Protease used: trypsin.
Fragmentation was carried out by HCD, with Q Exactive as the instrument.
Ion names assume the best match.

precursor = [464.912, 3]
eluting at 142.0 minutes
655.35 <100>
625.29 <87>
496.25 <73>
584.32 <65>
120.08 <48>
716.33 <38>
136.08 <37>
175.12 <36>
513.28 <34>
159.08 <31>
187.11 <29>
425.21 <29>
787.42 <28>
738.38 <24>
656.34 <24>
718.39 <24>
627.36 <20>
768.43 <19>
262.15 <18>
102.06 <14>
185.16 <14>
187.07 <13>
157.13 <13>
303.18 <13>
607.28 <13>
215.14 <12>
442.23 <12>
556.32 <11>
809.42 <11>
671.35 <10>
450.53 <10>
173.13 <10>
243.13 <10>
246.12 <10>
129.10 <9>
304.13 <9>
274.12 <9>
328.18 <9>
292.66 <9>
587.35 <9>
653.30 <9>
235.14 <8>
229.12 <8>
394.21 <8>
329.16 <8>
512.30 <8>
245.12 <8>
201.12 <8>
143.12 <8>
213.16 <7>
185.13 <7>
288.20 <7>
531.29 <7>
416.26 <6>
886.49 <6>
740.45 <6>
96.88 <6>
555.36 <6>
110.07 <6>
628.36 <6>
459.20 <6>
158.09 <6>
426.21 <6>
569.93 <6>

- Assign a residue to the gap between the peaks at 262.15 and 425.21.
  Delta = 163.06; match: tyrosine (Y) (residue mass 163.06).

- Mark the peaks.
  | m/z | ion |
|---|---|
| 655.35 | b7 |
| 625.29 | y5 |
| 496.25 | y4 |
| 584.32 | b6 |
| 136.08 | imm. Y |
| 175.12 | y1 |
| 513.28 | b5 |
| 425.21 | y3 |
| 738.38 | y6 |
| 768.43 | b8 |
| 262.15 | y2 |
| 102.06 | imm. E |
| 157.13 | int. IA-CO |
| 607.28 | y5-H2O |
| 215.14 | int. LE-CO |
| 556.32 | a6 |
| 809.42 | y7 |
| 243.13 | int. LE |
| 328.18 | b7 2+ |
| 292.66 | b6 2+ |
| 229.12 | int. DI |
| 329.16 | b3 |
| 245.12 | y2-NH3 |
| 201.12 | int. DI-CO |
| 185.13 | int. IA |
| 158.09 | y1-NH3 |

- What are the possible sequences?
  RGDIAAALEAYSR
Probability correct: 99%

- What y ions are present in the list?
  y1, y2, y3, y4, y5, y6 and y7.